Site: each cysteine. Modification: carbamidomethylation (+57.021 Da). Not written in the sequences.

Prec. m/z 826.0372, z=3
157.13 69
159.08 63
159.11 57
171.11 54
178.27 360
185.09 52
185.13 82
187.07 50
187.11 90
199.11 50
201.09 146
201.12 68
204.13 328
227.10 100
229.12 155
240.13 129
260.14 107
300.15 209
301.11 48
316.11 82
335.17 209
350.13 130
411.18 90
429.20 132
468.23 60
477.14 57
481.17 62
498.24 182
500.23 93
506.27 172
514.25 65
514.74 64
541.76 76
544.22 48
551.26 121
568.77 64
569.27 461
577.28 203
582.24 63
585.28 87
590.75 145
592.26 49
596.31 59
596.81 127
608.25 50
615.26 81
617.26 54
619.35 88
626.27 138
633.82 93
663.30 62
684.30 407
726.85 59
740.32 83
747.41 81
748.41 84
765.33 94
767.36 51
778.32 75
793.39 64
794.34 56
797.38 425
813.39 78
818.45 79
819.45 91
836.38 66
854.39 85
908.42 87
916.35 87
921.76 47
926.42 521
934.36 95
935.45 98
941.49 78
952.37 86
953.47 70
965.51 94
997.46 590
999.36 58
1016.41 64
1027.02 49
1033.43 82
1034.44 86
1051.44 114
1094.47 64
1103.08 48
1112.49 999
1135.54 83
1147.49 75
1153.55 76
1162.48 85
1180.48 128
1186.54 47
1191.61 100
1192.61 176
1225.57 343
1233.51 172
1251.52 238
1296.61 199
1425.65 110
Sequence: EKNNT(+79.97)PTSVEALDAELDAYMKG - probable, 95%
Modifications: phosphorylation on T5; Chemical formula: C101H163N26O42PS; Monoisotopic mass: 2475.0877 Da; Precursor error: +0.9 ppm; Explained intensity: 70%; Measured neutral mass: 2475.090 Da; Stretches of unproven order: E1-S8, K21-G22
Peak labels: 157.13 -> internal AL-CO, 159.08 -> internal DA-CO, 171.11 -> internal PT-CO, 185.13 -> internal AL, 187.07 -> internal DA, 187.11 -> y(2)-NH3, 199.11 -> internal PT, 201.09 -> internal EA, 201.12 -> internal VE-CO, 204.13 -> y(2), 229.12 -> internal VE, 240.13 -> b(2)-H2O, 260.14 -> internal MK, 300.15 -> internal VEA, 316.11 -> internal DAE, 335.17 -> y(3), 350.13 -> internal DAY, 429.20 -> internal EALD, 481.17 -> internal DAYM, 498.24 -> y(4), 514.25 -> internal PTSVE, 541.76 -> b(10)-H3PO4²⁺, 569.27 -> y(5), 577.28 -> b(11)-H3PO4²⁺, 585.28 -> internal PTSVEA, 590.75 -> b(10)²⁺, 617.26 -> b(11)-H2O²⁺, 626.27 -> b(11)²⁺, 633.82 -> b(12)-H3PO4²⁺, 684.30 -> y(6), 726.85 -> b(14)-H3PO4²⁺, 740.32 -> b(13)²⁺, 767.36 -> b(7)-H3PO4, 797.38 -> y(7), 854.39 -> b(8)-H3PO4, 908.42 -> y(8)-H2O, 926.42 -> y(8), 934.36 -> b(8)-H2O, 952.37 -> b(8), 953.47 -> b(9)-H3PO4, 997.46 -> y(9), 1033.43 -> b(9)-H2O, 1034.44 -> b(9)-H2O+i, 1051.44 -> b(9), 1094.47 -> y(10)-H2O, 1112.49 -> y(10), 1153.55 -> b(11)-H3PO4, 1162.48 -> b(10)-H2O, 1180.48 -> b(10), 1225.57 -> y(11), 1233.51 -> b(11)-H2O, 1251.52 -> b(11), 1296.61 -> y(12), 1425.65 -> y(13)

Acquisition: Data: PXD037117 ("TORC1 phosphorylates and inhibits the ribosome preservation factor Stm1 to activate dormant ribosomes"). Organisms in this study: Saccharomyces cerevisiae and Homo sapiens. Conditions of this sample: extract: phosphopeptides (Fe(III)-IMAC enrichment). Mass spectrometer used: Orbitrap Fusion Lumos.